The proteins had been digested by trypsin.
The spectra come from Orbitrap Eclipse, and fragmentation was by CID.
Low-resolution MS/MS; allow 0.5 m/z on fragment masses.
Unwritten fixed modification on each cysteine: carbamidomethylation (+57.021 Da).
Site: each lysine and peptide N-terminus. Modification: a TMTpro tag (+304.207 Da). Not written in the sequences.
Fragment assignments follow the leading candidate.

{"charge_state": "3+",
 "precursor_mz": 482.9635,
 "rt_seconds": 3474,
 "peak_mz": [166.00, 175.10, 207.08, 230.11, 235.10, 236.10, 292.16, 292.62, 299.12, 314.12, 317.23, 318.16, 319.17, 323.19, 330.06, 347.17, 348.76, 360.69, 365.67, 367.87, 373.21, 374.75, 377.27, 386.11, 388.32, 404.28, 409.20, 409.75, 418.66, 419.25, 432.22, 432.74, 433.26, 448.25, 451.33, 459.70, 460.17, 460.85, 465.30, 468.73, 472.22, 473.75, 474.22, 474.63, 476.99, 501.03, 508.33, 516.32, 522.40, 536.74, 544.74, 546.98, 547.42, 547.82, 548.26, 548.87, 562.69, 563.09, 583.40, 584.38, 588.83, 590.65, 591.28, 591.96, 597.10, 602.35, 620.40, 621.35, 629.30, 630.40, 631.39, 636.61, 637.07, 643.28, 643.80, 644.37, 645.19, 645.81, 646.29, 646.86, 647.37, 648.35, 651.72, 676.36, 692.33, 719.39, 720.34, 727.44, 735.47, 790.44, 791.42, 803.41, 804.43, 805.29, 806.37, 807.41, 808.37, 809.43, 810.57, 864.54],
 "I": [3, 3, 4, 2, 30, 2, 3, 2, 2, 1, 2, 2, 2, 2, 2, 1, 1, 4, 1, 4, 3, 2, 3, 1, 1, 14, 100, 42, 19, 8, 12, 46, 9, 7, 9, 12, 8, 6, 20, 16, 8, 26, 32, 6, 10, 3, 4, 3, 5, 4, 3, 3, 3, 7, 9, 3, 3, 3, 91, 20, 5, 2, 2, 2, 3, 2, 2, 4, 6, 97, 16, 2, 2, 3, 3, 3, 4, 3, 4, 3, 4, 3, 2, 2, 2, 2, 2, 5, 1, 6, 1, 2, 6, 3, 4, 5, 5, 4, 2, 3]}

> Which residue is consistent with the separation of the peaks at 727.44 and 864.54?
The interval measures 137.10 and matches histidine (H), residue mass 137.06.

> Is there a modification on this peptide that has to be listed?
No.

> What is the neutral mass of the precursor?
Neutral mass: 1445.869 Da; formula: (m/z − 1.00728) × 3.

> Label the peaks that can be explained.
175.10: y1+ +R
373.21: y3+ +VV
583.40: y5+ +PL
409.20: y7++ +PH
474.22: y8++ +E
404.28: b1+ +V
630.40: b3+ +PE
727.44: b4+ +P
864.54: b5+ +H
432.74: b5++
602.35: a3+
476.99: precursor-H2O+++
584.38: y5+ isotope
631.39: b3+ isotope

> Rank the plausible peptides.
VPEPHPLVVR [0.99]

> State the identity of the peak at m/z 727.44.
Peak m/z 727.44 -> b4+: the first 4 residues (VPEP), charge 1+.

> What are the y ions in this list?
y1, y3, y5, y7 and y8.

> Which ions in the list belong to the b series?
b1, b3, b4 and b5.